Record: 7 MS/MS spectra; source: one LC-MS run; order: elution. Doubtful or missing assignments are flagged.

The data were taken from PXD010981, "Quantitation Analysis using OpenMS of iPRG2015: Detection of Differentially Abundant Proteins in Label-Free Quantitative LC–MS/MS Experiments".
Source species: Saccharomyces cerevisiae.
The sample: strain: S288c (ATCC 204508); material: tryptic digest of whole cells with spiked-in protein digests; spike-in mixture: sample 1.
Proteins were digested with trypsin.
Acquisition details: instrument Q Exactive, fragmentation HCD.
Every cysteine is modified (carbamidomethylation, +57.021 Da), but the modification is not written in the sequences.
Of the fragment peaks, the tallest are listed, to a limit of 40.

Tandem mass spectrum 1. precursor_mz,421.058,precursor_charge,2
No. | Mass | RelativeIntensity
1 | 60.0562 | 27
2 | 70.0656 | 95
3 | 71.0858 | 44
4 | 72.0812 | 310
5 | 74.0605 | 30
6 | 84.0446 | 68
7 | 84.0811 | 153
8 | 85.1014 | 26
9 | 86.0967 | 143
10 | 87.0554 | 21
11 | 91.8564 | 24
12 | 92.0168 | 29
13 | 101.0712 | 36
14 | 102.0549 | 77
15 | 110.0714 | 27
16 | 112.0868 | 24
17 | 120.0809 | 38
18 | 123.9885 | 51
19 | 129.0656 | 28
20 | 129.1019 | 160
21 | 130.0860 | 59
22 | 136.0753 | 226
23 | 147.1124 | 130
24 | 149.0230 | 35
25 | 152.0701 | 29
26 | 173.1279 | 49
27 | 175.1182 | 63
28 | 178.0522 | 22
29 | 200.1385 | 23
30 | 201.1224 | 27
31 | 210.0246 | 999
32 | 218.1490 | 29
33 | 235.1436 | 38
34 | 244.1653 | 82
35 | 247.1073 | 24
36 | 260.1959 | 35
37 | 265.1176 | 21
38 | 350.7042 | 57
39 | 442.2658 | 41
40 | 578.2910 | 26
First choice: no peptide assigned

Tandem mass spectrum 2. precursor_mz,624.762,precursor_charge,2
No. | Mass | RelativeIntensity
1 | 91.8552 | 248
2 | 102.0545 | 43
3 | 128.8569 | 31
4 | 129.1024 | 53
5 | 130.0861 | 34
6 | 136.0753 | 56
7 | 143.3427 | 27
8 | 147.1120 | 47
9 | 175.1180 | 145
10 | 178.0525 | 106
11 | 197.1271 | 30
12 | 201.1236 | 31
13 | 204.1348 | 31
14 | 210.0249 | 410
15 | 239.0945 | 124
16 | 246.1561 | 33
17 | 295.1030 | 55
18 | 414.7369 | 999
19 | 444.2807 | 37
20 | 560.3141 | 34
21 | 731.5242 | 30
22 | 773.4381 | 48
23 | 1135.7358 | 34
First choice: none found

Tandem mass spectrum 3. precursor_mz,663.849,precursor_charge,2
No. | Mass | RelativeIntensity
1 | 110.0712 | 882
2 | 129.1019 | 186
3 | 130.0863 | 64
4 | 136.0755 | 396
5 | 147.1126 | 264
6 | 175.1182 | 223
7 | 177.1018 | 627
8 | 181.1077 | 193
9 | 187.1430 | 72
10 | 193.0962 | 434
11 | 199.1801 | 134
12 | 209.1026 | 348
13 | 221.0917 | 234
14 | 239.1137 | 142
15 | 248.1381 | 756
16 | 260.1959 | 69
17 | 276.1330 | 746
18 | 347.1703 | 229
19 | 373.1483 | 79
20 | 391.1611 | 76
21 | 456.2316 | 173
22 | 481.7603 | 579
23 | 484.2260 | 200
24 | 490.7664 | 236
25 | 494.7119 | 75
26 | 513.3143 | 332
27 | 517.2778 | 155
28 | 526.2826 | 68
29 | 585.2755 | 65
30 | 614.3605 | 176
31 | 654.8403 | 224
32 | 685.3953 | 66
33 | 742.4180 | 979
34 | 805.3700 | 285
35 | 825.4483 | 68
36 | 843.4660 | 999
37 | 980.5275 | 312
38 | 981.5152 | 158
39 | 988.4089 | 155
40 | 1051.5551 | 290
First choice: none found

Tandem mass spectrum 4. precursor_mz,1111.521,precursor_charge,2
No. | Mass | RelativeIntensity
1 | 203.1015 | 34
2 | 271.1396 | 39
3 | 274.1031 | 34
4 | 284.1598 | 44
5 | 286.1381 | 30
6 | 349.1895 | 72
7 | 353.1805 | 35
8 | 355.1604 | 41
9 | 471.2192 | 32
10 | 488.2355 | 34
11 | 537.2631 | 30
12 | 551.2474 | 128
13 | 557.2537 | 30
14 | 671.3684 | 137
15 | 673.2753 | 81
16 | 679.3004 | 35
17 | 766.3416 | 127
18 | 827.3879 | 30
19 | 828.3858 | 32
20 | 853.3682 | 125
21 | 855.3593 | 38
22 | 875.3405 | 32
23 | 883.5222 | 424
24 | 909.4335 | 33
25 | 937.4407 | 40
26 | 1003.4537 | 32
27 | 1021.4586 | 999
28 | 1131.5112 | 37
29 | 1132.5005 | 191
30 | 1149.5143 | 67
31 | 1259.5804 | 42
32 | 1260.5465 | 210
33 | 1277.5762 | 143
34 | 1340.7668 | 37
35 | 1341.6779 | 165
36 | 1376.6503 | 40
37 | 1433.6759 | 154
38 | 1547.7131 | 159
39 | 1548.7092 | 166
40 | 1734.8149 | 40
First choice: no confident match

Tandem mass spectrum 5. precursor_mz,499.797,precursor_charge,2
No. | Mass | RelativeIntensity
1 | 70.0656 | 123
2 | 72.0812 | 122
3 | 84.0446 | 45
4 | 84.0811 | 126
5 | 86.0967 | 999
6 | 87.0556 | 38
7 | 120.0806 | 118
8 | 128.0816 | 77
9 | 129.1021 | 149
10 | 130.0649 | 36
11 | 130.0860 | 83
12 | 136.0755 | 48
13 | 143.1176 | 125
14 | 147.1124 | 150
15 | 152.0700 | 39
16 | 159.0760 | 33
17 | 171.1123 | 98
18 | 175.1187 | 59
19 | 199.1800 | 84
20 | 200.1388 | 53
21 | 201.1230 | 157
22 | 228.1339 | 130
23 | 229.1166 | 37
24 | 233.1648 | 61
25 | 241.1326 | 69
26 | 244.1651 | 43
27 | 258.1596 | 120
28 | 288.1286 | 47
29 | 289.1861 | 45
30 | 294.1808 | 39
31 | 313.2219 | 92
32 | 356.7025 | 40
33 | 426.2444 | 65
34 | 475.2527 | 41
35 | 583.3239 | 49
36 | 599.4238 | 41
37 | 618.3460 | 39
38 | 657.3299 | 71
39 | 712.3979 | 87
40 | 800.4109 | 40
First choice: no confident match

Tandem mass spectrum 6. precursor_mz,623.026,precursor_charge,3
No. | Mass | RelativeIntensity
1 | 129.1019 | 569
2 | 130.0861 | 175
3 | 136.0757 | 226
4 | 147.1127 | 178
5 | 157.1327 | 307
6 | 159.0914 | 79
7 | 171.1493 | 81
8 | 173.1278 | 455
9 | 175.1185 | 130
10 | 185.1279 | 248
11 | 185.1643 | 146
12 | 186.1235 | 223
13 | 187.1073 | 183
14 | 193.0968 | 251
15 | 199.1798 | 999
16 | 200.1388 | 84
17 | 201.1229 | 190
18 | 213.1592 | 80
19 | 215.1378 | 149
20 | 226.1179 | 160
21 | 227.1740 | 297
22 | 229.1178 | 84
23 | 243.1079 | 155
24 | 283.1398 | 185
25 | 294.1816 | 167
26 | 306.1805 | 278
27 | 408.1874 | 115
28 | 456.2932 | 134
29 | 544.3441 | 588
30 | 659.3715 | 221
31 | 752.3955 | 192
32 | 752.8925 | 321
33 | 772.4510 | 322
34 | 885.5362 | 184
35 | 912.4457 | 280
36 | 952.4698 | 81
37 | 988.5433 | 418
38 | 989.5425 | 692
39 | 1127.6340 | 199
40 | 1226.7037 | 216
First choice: none found

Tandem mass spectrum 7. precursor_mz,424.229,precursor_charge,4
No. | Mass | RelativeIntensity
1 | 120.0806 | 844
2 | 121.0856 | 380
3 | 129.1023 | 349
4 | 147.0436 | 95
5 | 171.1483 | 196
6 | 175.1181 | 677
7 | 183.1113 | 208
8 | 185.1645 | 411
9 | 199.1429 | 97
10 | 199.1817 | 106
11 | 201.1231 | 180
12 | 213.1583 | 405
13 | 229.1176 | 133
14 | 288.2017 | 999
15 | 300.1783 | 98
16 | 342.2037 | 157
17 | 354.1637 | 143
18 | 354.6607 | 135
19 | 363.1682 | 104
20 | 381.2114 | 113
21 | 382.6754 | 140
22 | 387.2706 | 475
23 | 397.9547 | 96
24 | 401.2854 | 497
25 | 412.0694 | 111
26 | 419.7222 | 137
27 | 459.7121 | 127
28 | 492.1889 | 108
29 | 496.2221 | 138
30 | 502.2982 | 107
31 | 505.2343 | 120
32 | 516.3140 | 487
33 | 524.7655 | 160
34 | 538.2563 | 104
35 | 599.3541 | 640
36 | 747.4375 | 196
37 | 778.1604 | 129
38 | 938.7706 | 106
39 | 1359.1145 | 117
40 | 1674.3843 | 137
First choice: no reliable match